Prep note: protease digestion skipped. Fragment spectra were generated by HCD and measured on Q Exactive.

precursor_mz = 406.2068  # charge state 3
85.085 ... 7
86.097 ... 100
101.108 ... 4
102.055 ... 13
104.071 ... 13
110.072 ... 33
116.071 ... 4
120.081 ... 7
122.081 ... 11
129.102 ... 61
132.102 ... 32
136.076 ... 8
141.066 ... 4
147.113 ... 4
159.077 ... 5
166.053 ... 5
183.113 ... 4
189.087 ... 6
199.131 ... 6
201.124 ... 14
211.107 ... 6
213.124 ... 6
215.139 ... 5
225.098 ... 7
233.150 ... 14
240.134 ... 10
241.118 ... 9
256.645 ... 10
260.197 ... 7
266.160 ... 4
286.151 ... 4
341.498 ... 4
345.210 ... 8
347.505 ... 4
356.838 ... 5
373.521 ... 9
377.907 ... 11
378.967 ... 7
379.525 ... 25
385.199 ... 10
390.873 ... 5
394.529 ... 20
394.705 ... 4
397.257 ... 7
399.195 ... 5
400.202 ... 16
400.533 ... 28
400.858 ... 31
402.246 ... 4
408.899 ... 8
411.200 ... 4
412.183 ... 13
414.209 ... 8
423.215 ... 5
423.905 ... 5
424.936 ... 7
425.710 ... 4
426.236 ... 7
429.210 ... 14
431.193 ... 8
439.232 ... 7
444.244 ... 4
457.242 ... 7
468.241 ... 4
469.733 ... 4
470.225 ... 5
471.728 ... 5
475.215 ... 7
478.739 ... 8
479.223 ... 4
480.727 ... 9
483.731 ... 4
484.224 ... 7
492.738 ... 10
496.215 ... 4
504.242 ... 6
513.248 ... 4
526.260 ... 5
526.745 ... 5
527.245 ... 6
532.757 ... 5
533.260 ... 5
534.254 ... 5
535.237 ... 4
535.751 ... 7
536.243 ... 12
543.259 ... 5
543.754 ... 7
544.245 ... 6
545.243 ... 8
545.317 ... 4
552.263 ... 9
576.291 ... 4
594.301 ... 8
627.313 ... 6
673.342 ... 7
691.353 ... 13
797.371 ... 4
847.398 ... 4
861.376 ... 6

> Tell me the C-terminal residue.
The residue is leucine or isoleucine (L/I).

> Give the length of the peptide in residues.
Its length is 11 residues.

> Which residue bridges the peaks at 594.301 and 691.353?
Here the gap is 97.052, a match for proline (P) with its residue mass of 97.053.

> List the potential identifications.
KENGPPHSHTL (confidence 99%)

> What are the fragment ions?
L/I immonium: 86.10
a1: 101.11
E immonium: 102.06
H immonium: 110.07
y1: 132.10
y2-H2O: 215.14
int HS: 225.10
y2: 233.15
b2-H2O: 240.13
b2-NH3: 241.12
y7^2+: 394.71
parent-H2O^3+: 400.20
parent-NH3^3+: 400.53
b4-H2O: 411.20
b4-NH3: 412.18
y8-H2O^2+: 414.21
y8^2+: 423.22
b4: 429.21
y4-H2O: 439.23
y4: 457.24
y9-NH3^2+: 471.73
b9-H2O^2+: 483.73
b9-NH3^2+: 484.22
b9^2+: 492.74
b5: 526.26
b10-H2O^2+: 534.25
y10-H2O^2+: 535.75
y10-NH3^2+: 536.24
b10^2+: 543.26
y5-H2O: 576.29
y5: 594.30
y6-H2O: 673.34
y6: 691.35
b8: 847.40
Looks chimeric with: KEVSM(+15.99)DDHKL, charge 3, m/z 406.53; its peaks: y2 260.20, y3 397.26, b4 444.24, y5 627.31, y7 861.38